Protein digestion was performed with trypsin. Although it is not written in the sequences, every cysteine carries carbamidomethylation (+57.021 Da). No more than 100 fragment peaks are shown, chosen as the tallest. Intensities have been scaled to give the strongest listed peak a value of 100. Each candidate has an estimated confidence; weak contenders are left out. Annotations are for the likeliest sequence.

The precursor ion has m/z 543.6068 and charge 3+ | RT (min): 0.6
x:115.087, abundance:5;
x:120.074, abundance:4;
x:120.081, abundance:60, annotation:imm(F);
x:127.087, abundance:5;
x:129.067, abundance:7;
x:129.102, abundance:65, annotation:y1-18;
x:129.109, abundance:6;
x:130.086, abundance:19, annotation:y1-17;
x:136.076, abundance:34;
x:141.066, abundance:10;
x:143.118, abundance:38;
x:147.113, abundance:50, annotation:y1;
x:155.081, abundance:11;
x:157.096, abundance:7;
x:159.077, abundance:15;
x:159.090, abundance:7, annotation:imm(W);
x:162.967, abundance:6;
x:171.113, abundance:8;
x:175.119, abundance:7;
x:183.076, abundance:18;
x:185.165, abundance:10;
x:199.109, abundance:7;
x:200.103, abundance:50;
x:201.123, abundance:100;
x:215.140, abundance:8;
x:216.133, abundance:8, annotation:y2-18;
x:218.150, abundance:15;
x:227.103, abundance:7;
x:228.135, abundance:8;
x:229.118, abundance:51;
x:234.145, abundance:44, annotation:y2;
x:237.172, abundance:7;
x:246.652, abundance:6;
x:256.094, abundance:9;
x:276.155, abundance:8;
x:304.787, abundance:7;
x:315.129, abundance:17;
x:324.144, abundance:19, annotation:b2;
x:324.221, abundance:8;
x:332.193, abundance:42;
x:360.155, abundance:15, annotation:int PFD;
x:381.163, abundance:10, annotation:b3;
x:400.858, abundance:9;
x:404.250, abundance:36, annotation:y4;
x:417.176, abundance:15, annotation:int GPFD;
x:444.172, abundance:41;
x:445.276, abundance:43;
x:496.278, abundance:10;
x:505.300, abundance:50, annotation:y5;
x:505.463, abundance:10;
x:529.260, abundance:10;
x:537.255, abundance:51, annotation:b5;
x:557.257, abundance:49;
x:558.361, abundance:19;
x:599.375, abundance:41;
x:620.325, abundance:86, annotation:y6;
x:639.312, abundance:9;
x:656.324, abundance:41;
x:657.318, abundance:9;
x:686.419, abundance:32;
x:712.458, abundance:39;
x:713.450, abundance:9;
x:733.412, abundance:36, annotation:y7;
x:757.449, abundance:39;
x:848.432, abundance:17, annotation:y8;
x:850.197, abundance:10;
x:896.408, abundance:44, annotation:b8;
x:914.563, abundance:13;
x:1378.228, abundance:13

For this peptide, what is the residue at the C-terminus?
K, that is, lysine.

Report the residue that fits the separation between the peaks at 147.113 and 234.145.
gap=87.032; residue=serine (S); residue mass=87.032

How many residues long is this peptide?
It has 15 residues.

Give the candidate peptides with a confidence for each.
WHGVGPFDLDTGLSK
ID confidence: 99%
Other possibilities: none close

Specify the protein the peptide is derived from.
1-deoxy-D-xylulose-5-phosphate synthase (dxs, O25121, Helicobacter pylori), residues 288 to 302.

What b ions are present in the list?
b2, b3, b5 and b8.

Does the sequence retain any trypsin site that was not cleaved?
Missed cleavages: none.

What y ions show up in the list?
y1, y2, y4, y5, y6, y7 and y8.